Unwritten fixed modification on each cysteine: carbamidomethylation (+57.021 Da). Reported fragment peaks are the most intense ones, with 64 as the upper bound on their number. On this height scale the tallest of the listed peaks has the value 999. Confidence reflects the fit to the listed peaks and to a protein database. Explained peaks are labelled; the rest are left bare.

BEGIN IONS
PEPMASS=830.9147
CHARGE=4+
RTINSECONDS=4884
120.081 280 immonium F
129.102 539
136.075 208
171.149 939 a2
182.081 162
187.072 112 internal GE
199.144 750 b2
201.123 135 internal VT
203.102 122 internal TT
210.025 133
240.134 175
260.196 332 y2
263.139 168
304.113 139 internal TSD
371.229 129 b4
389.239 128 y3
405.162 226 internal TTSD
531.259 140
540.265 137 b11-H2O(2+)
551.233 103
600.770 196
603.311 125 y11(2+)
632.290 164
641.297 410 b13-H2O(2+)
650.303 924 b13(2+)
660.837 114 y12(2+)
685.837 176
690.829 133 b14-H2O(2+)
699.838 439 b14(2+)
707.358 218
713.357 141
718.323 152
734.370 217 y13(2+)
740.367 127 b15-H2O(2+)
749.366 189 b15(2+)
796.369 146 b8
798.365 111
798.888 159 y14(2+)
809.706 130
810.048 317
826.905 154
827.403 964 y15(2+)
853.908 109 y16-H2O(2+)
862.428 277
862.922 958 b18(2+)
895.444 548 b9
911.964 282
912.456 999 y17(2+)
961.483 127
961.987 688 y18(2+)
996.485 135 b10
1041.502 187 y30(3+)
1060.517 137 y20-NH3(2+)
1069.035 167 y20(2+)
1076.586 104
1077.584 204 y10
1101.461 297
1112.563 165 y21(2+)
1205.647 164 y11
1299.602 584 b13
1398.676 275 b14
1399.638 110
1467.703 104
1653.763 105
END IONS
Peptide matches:
1) VVTAAHCGVTTSDVVVAGEFDQGSSSEKIQ(+0.98)KL: 0.90
2) VVTAAHCGVTTSDVVVAGEFDQ(+0.98)GSSSEKIQKL: 0.05
Monoisotopic mass: 3319.6242 Da
Mass error: +1.7 ppm
Intensity explained: 73%
Backbone bonds with an ion: 18 of 31
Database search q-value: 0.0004
From protein: Chymotrypsinogen A (P00766)
Taxon: Bos taurus

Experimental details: The biological material was derived from Homo sapiens. The peptides come from proteins digested with chymotrypsin. The peptide ions were fragmented by HCD; the mass spectrometer was Q Exactive Plus.